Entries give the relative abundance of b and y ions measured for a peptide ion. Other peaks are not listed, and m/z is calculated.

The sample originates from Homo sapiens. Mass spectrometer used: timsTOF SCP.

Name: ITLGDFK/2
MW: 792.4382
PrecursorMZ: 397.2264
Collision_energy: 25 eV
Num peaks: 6
215.1390 33 b2
294.1812 46 y2
409.2082 25 y3
466.2296 64 y4
579.3137 82 y5
680.3614 100 y6

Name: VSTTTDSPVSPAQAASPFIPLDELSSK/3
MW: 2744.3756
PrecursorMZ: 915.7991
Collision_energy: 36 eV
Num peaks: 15
321.1768 52 y3
444.7373 100 y8(2+)
563.3035 44 y5
605.2777 68 b6
623.3399 56 y11(2+)
666.8559 52 y12(2+)
692.3098 58 b7
789.3625 43 b8
888.4309 51 b9
888.4673 45 y8
975.4630 56 b10
1143.5529 31 b12
1245.6725 32 y11
1332.7046 17 y12
1413.6857 13 b15

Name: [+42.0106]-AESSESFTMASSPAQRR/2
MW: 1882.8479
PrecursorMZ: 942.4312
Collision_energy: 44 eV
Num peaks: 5
243.0975 100 b2
417.1616 63 b4
627.3685 45 y5
633.2362 67 b6
881.3523 78 b8

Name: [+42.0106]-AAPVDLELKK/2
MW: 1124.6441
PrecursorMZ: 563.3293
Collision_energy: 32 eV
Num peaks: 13
275.2078 88 y2
282.1448 51 b3
381.2133 52 b4
388.2918 47 y3
496.2402 54 b5
517.3344 64 y4
609.3243 35 b6
630.4185 86 y5
738.3668 33 b7
745.4454 100 y6
844.5139 29 y7
941.5666 90 y8
1012.6037 5 y9

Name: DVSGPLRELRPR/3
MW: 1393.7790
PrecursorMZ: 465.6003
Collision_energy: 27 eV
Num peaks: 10
271.1821 47 y4(2+)
272.1717 26 y2
302.1347 40 b3
335.7034 55 y5(2+)
518.8223 57 y8(2+)
547.3331 47 y9(2+)
569.2930 24 b6
590.8491 100 y10(2+)
610.8409 46 b11(2+)
854.4366 25 b8

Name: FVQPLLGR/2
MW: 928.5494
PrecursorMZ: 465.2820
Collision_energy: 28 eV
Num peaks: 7
345.2245 32 y3
375.2027 19 b3
458.3085 51 y4
472.2554 36 b4
555.3613 100 y5
683.4199 45 y6
782.4883 9 y7